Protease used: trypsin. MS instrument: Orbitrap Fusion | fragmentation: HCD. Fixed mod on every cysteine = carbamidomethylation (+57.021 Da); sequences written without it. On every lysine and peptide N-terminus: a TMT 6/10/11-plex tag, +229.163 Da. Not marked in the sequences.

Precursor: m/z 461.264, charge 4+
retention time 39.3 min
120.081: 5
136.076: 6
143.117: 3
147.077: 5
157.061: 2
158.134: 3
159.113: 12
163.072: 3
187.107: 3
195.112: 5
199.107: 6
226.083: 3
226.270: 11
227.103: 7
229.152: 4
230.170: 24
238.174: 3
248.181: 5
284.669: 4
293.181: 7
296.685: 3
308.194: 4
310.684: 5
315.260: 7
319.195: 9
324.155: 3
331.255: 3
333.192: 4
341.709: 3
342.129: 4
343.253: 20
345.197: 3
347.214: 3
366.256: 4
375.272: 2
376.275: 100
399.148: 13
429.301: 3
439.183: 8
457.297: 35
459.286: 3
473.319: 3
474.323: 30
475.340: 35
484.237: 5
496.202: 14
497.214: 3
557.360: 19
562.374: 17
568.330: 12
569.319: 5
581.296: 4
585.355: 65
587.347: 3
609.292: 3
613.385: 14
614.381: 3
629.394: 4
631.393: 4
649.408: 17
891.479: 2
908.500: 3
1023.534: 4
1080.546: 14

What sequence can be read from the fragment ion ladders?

Neutral precursor mass: 1841.027 Da, from m/z 461.264 at charge 4+.

y series, reading in from the C-terminus, initial value water plus a proton (19.018):
y1 376.275: +357.257 = K(+229.16)
y2 475.340: +99.065 = V
y3 562.374: +87.034 = S
y4 649.408: +87.034 = S
End of the y ladder to MH+: 1192.63 = a stretch that the mass alone does not identify

From a start of one proton (1.007), the b ions read from the N-terminal end:
b1 343.253: +342.246 = L/I with the terminal +229.16
b2 457.297: +114.044 = N
b3 585.355: +128.058 = Q
b ion 908.500: +323.145 = a mass that would fit H + W
b ion 1023.534: +115.034 = D
b ion 1080.546: +57.012 = G

b 1080.546 plus y 649.408 differs from the neutral mass plus two protons by 113.09 = L/I

Putting the steps together: LNQ[323.145 Da]DGLSSVK. This is not a full sequence. L is written for L/I.

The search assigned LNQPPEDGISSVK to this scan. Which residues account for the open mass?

The gap of 323.145 is PPE, calculated 323.148.
Peptide mass: 1841.030 Da (calculated).

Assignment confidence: 99%
What each peak is:
* 159.113 = SV-CO internal
* 187.107 = SV internal
* 195.112 = PP internal
* 199.107 = PE-CO internal
* 227.103 = PE internal
* 230.170 = intact tag
* 238.174 = y2^2+
* 315.260 = a1
* 324.155 = PPE internal
* 342.129 = PED internal
* 343.253 = b1
* 376.275 = y1
* 399.148 = PEDG internal
* 429.301 = a2
* 439.183 = PPED internal
* 457.297 = b2
* 475.340 = y2
* 496.202 = PPEDG internal
* 557.360 = a3
* 562.374 = y3
* 568.330 = b3-NH3
* 585.355 = b3
* 631.393 = y4-H2O
* 649.408 = y4
* 891.479 = b6-NH3
* 908.500 = b6
* 1023.534 = b7
* 1080.546 = b8